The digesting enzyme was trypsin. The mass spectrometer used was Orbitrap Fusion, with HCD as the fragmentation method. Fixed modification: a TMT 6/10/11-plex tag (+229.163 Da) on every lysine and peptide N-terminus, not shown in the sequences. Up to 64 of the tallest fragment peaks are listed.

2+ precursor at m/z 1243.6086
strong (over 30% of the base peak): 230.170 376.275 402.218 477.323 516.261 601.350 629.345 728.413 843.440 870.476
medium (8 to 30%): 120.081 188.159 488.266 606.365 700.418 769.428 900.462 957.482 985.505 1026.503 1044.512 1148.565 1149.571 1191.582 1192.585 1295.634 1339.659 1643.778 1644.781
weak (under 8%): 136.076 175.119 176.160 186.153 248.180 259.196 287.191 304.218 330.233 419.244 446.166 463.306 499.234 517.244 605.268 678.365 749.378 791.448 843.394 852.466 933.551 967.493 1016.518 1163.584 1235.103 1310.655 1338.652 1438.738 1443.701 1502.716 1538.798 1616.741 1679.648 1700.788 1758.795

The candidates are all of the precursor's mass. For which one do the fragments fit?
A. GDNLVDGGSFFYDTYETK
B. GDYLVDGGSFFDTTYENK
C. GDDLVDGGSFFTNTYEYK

Option A: GDNLVDGGSFFYDTYETK. Tally of matched b and y ions: 22 for A, 5 for B and 7 for C.

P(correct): 99%
Ions assigned:
376.275  y1
477.323  y2
606.365  y3
769.428  y4
870.476  y5
985.505  y6
1148.565  y7
1295.634  y8
1643.778  y12
1758.795  y13
287.191  b1
402.218  b2
516.261  b3
629.345  b4
728.413  b5
843.440  b6
900.462  b7
957.482  b8
1044.512  b9
1191.582  b10
1338.652  b11
1616.741  b13
852.466  y5-H2O
967.493  y6-H2O
499.234  b3-NH3
1026.503  b9-H2O
259.196  a1
488.266  a3
601.350  a4
700.418  a5
1016.518  a9
1163.584  a10
1310.655  a11
1235.103  precursor-NH3++
120.081  immonium F
136.076  immonium Y
230.170  whole tag
1149.571  y7 M+1
1192.585  b10 M+1
1339.659  b11 M+1
1644.781  y12 M+1